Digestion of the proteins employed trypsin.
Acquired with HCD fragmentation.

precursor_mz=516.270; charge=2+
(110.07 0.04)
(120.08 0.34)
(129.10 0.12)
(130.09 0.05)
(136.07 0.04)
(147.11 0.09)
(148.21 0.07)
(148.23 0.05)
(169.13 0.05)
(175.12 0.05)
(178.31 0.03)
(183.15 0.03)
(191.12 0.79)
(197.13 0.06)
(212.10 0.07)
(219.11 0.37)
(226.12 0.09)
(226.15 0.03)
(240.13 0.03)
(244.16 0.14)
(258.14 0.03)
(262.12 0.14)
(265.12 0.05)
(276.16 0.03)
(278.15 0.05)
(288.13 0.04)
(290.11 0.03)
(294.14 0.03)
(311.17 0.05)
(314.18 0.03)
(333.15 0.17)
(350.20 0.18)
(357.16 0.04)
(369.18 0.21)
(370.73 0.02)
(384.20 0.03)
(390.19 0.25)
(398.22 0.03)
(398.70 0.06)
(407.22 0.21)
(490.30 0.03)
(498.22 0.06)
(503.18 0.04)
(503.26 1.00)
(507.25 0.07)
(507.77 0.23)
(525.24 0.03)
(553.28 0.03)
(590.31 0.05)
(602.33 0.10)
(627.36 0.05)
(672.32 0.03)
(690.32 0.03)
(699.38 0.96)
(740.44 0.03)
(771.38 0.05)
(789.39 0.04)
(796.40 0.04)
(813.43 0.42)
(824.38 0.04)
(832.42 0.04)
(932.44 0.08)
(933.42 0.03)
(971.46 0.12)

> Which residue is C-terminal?
K (lysine).

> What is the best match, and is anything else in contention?
1. AFNPVPQMK [confident]

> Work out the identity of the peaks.
120.08 F immonium; 129.10 y1-H2O; 130.09 y1-NH3; 147.11 y1; 169.13 int PV-CO; 191.12 a2; 197.13 int PV; 212.10 int NP; 219.11 b2; 226.12 int PQ; 262.12 int FN; 278.15 y2; 311.17 int NPV; 333.15 b3; 350.20 y6²⁺; 357.16 int PQM; 398.70 y7-NH3²⁺; 407.22 y7²⁺; 503.26 y4; 553.28 int PVPQM; 602.33 y5; 699.38 y6; 796.40 y7-NH3; 813.43 y7

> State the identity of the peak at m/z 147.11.
The ion observed at m/z 147.11 is y1. It represents the last residue (K), charge 1+.

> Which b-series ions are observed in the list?
b2 and b3.

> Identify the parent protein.
3-hydroxyacyl-CoA dehydrogenase (RHTO0S_22e02080g, A0A061BGD8, Rhodotorula toruloides), residues 175 to 183; it is shared, with other genes numbering 2.